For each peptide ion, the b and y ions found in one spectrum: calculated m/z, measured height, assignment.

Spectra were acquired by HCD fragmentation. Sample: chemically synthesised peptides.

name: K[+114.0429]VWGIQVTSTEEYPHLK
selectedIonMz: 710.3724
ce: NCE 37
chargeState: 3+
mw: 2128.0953
mz: [147.113,260.197,342.214,397.256,494.309,528.293,585.314,657.372,698.398,786.414,826.457,915.457,1016.505,1103.537,1204.584,1303.653]
i: [34,16,14,24,100,17,34,26,45,23,33,21,19,18,21,7]
ion: ["y1","y2","b2","y3","y4","b3","b4","y5","b5","y6","b6","y7","y8","y9","y10","y11"]

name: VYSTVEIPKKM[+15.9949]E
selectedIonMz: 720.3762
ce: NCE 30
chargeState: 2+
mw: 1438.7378
mz: [148.060,263.139,295.096,350.171,423.191,451.219,495.270,545.794,550.287,551.286,589.310,646.850,648.339,670.842,679.330,761.423,792.414,890.465,989.534,1090.581,1145.656,1177.613,1340.677]
i: [4,36,9,12,11,8,5,10,5,5,39,3,100,21,7,23,3,37,19,10,5,31,2]
ion: ["y1","b2","y2","b3","y3","b4","y8++","y9++","b5","y4","y10++","b11++","y5","y11++","b6","y6","b7","y7","y8","y9","b10","y10","y11"]

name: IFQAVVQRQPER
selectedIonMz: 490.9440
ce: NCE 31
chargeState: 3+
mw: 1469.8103
mz: [175.119,261.160,343.191,389.218,401.214,407.220,456.754,506.288,529.273,541.807,605.836,679.370]
i: [8,6,1,2,4,2,7,10,2,43,100,60]
ion: ["y1","b2","y5++","b3","y3","y6++","y7++","y8++","y4","y9++","y10++","y11++"]

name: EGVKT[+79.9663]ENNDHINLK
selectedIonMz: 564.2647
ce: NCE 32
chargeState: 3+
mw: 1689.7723
mz: [147.113,187.071,244.166,260.197,286.140,312.695,370.208,374.240,414.235,427.230,484.251,487.324,548.773,602.735,624.383,703.327,716.299,739.410,772.841,838.334,853.453,1096.538]
i: [100,29,7,27,11,57,19,47,7,16,16,58,25,12,62,13,21,27,23,7,18,16]
ion: ["y1","b2","y4++","y2","b3","y5++","y6++","y3","b4","y7++","y8++","y4","y9++","b10++","y5","y11++","b12++","y6","b13++","b7","y7","y9"]

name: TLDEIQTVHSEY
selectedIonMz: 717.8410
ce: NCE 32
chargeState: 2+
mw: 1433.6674
mz: [182.081,215.139,330.166,398.156,459.209,535.215,572.293,634.283,700.351,735.331,863.389,976.473,1037.526,1105.516,1220.543,1253.601,1333.627]
i: [10,60,56,2,40,100,6,17,3,31,29,23,1,11,36,1,1]
ion: ["y1","b2","b3","y3","b4","y4","b5","y5","b6","y6","y7","y8","b9","y9","y10","b11","y11"]

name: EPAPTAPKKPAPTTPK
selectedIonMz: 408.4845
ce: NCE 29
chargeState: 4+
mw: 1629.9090
mz: [147.113,244.166,272.160,345.213,355.554,356.205,420.253,445.266,446.261,468.945,484.300,532.827,543.314,614.351,618.869,667.396,711.404,839.499,1064.646]
i: [10,30,21,6,11,32,5,100,13,24,4,35,45,8,20,15,50,7,2]
ion: ["y1","y2","y5++","y3","y10+++","y7++","y8++","y13+++","y4","y14+++","y9++","y10++","y5","y6","y12++","y13++","y7","y8","y10"]

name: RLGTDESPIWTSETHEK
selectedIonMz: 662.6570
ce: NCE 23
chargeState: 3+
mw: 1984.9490
mz: [380.185,416.196,428.712,485.254,509.235,514.262,578.293,614.304,628.817,643.305,657.820,672.331,730.337,759.363,831.384,920.429,969.500,1017.464,1130.548,1155.579]
i: [7,14,43,7,57,14,29,50,14,14,7,21,64,86,86,14,100,86,7,7]
ion: ["b7++","y7++","b8++","b9++","y8++","y4","b10++","y10++","b11++","y5","y11++","b6","y6","b7","y7","b16++","b9","y8","y9","b10"]